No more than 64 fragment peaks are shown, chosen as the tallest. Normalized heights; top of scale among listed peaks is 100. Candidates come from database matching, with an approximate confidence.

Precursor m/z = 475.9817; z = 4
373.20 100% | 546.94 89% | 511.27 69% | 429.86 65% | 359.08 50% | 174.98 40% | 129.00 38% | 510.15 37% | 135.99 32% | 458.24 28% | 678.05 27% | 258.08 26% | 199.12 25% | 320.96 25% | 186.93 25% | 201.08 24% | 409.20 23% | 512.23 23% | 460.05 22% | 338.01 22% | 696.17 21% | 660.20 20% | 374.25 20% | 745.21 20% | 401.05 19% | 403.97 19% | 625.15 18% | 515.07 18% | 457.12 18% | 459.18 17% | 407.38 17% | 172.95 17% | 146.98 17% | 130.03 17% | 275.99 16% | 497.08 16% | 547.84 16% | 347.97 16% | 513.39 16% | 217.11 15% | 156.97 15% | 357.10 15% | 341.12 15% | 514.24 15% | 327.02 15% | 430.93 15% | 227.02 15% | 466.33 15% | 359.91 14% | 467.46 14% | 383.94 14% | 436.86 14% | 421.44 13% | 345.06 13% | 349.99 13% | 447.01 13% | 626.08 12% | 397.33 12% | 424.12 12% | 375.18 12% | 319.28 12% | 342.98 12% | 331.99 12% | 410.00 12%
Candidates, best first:
1. HEM[+15.9949]PPHIYAIADTAYR (99%)
PTMs: oxidation on M3
Molecular formula: C85H125N23O25S
Bonds covered: 8 of 15
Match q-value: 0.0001
From protein: Myosin-11 (MYH11, P35749)
Organism: Homo sapiens
Measured neutral mass: 1899.898 Da
Stretches of unproven order: H1-H6, Y8-A9, I10-A11
Fragment ions: b6²⁺ (373.20), b9²⁺ (546.94), b8²⁺ or b4 (511.27), b7²⁺ (429.86), y1 (174.98), y4 (510.15), immonium Y (135.99), y3 (409.20), y2 (338.01), b6 (745.21), y5 (625.15)

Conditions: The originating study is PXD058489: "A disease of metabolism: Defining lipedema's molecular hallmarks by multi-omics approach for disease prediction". organism=Homo sapiens. Sample details: run type: fraction series; material: subcutaneous adipose tissue; fraction: gel slice 1. Peptides were produced with trypsin as the protease. The measurements were made on Orbitrap Fusion Lumos. Fragments were measured at unit resolution, so match them within 0.5 m/z.